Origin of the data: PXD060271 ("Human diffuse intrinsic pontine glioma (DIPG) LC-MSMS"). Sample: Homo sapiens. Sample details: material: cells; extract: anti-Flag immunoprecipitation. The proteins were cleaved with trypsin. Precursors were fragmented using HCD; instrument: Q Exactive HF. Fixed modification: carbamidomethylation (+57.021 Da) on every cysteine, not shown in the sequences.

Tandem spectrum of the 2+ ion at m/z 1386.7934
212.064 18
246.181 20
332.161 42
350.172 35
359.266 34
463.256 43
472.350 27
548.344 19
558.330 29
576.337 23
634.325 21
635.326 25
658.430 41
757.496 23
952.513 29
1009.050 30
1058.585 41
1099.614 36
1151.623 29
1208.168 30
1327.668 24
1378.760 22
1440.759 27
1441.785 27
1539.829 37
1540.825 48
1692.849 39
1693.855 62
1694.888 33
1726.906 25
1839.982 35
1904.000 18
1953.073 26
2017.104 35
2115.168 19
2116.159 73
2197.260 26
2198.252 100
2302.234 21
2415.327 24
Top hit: YSVLLPTYNERENLPLIVWLLVK
Estimated confidence: highly likely, 90%
Modified residues: none
Molecular formula: C133H210N30O34
Monoisotopic mass: 2771.5626 Da
Precursor error: +3.5 ppm
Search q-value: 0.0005
Protein match: Dolichol-phosphate mannosyltransferase subunit 1 (DPM1, O60762)
Position in protein: 27-49
Protein's organism: Homo sapiens
Observed mass: 2771.572 Da
Order taken from the database: Y1-V3, P6-L14, P15-I17, V22-K23
Matched peaks: y2+ 246.181 | b3-H2O+ 332.161 | b3+ 350.172 | y3+ 359.266 | b4+ 463.256 | y4+ 472.350 | a5+ 548.344 | b5-H2O+ 558.330 | b5+ 576.337 | y5+ 658.430 | y6+ 757.496 | b14+ 1692.849 | b14+ isotope 1693.855 | b18+ 2115.168 | y18+ 2197.260